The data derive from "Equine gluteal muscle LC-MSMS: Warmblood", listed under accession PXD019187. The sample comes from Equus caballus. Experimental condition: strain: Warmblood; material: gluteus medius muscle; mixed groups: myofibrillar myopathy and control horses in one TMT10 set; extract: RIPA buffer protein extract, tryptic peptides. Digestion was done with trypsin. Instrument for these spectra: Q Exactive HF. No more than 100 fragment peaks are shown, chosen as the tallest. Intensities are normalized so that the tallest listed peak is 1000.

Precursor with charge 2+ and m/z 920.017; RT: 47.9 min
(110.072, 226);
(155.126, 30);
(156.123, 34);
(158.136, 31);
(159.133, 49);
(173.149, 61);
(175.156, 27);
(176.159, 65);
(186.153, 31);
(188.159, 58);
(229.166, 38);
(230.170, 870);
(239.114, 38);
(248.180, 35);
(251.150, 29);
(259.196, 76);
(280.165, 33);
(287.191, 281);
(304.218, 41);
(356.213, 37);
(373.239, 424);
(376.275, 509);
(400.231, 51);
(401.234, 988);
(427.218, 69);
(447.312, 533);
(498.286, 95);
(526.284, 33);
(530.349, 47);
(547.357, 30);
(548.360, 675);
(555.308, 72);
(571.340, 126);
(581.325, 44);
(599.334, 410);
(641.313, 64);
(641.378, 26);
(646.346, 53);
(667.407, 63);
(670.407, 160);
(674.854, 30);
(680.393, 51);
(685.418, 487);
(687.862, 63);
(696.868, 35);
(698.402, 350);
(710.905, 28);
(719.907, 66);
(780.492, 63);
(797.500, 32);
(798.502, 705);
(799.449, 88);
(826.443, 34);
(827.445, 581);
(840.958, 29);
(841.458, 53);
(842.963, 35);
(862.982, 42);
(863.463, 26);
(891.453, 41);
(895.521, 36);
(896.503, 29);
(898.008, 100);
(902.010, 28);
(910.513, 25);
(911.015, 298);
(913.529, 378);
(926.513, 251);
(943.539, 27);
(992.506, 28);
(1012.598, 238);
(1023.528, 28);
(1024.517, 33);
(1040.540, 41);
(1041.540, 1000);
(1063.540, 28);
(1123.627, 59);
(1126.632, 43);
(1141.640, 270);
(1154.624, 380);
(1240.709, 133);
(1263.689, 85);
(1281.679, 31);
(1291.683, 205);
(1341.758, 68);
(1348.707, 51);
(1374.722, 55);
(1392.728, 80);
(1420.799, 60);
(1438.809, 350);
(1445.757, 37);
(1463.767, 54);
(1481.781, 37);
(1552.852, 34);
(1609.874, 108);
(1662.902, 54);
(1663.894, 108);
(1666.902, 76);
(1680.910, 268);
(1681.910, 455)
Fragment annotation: y1 +K[TMT6plex] 376.275 | y2 +A 447.312 | y3 +T 548.360 | y4 +H 685.418 | y5 +L 798.502 | y6 +D 913.529 | y7 +V 1012.598 | y8 +E 1141.640 | y9 +V 1240.709 | y10 +T 1341.758 | y11 +P 1438.809 | y11^2 719.907 | y12 +N 1552.852 | b1 +[TMT6plex]-G 287.191 | b2 +N 401.234 | b3 +P 498.286 | b4 +T 599.334 | b5 +V 698.402 | b6 +E 827.445 | b7 +V 926.513 | b8 +D 1041.540 | b9 +L 1154.624 | b10 +H 1291.683 | b10^2 646.346 | b11 +T 1392.728 | b11^2 696.868 | b12 +A 1463.767 | y3-H2O 530.349 | y4-H2O 667.407 | y5-H2O 780.492 | y6-H2O 895.521 | y6-NH3 896.503 | y8-H2O 1123.627 | y11-H2O 1420.799 | y11-H2O^2 710.905 | b4-H2O 581.325 | b5-H2O 680.393 | b8-H2O 1023.528 | b8-NH3 1024.517 | b11-H2O 1374.722 | b11-H2O^2 687.862 | b12-H2O 1445.757 | a1 259.196 | a2 373.239 | a4 571.340 | a5 670.407 | a6 799.449 | a9 1126.632 | a10 1263.689 | parent-H2O^2 911.015 | internal-HT 239.114 | internal-LH 251.150 | internal-PTVE 427.218 | internal-PTVEV 526.284 | internal-PTVEVD 641.313 | imm(H) 110.072 | tag ion 230.170
Proposed sequence: [TMT6plex]-GNPTVEVDLHTAK[TMT6plex]
Assignment confidence: 99%
Could also be: nothing close
Intensity explained: 83% | Bonds covered: 12 of 12 | Order taken from the database: none